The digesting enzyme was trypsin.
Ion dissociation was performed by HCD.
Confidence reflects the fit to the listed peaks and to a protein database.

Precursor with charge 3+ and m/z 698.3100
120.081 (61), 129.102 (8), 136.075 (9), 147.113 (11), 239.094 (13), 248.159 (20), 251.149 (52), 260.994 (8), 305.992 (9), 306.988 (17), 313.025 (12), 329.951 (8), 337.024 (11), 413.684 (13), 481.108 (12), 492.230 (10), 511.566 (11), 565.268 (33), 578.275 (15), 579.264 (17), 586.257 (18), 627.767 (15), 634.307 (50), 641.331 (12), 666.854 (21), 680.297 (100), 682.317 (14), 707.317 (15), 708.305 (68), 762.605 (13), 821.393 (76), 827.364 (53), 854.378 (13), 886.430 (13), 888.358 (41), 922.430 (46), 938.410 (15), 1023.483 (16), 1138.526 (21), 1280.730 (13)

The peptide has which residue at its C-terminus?
That is lysine (K).

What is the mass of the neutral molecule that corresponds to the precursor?
It is 2091.908 Da, since (m/z − 1.00728) × 3 gives that value.

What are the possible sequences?
LHENADFQDTTLESQ(deam)DTK
Certainty: 90%
Lower-ranked matches: n/a

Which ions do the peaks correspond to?
immonium F (120.081); y1-H2O (129.102); y1 (147.113); y2 (248.159); b2 (251.149); y4 (492.230); b5 (565.268); y5 (579.264); b10 2+ (586.257); b11-H2O 2+ (627.767); b6 (680.297); y12 2+ (707.317); y6 (708.305); y7 (821.393); b7 (827.364); y8 (922.430); b8-NH3 (938.410); y9 (1023.483); y10 (1138.526)

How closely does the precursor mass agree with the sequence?
The error is -7.2 ppm, given a calculated m/z of 698.3150.

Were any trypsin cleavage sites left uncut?
None.

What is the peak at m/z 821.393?
m/z 821.393 is y7: the last 7 residues (LESQDTK), charge 1+.

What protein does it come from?
Tumor necrosis factor ligand superfamily member 11 (TNFSF11, O14788), residues 93 to 110.